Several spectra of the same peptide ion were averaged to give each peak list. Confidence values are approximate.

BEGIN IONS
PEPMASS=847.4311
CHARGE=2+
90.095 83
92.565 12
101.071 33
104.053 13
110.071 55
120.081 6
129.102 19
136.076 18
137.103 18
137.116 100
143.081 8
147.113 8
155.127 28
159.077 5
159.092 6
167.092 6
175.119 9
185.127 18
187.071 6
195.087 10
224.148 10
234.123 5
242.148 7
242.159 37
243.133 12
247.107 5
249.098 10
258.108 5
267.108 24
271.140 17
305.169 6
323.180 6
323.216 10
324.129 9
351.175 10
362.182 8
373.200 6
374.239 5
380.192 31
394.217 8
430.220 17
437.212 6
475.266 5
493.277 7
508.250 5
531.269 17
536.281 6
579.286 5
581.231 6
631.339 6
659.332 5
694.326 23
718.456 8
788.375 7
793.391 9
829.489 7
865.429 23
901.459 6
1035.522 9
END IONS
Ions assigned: y1+ 155.127, y2+ 242.159, y3+ 373.200, y4+ 430.220, y5+ 531.269, y6+ 694.326, y7+ 793.391, y9+ 1035.522, b3+ 323.180, b4+ 394.217, b7+ 659.332, b8+ 788.375, b9+ 901.459, y1-H2O+ 137.116, y2-H2O+ 224.148, b3-H2O+ 305.169, a7+ 631.339, internal DAA 258.108, internal GHE 324.129, internal HEL-H2O 362.182, internal HEL 380.192, internal GHEL 437.212, M immonium 104.053, H immonium 110.071, Y immonium 136.076
Suggested sequence: AK[+8.0142]DAAGHELVYTGMSK[+8.0142]
How sure: 0.99
Mods: a heavy SILAC label on K2 and a heavy SILAC label on K16 | Theoretical neutral mass: 1692.8476 Da | Bonds covered: 11 of 15 | From protein: Leucine--tRNA ligase (leuS, P07813) | Residues whose order the peaks leave open: A1-D3, A5-H7

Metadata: The sample was prepared from Escherichia coli. Peptides were fragmented with HCD.